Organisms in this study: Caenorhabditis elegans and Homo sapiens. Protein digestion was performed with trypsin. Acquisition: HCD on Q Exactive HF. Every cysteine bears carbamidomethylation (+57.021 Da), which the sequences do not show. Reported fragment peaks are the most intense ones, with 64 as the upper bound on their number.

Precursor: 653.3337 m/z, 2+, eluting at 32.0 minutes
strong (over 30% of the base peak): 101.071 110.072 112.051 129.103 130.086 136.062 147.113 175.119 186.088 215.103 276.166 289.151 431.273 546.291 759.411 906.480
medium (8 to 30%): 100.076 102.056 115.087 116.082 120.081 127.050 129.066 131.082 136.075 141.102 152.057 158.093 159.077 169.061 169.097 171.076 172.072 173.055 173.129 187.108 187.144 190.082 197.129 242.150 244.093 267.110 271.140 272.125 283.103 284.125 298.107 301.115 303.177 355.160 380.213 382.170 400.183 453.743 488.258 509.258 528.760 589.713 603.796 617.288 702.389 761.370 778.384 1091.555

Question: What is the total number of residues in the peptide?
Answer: Length: 12 residues.

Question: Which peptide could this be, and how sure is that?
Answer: VDGQFGGVDQRK [0.99]

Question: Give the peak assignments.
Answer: 101.071 = Q immonium, 120.081 = F immonium, 129.103 = y1-H2O, 130.086 = y1-NH3, 147.113 = y1, 187.108 = a2, 215.103 = b2, 272.125 = b3, 301.115 = internal-DGQ, 380.213 = y7^2, 382.170 = b4-H2O, 400.183 = b4, 431.273 = y3, 453.743 = y8^2, 509.258 = y9-NH3^2, 603.796 = y11^2, 702.389 = y6, 759.411 = y7, 906.480 = y8, 1091.555 = y10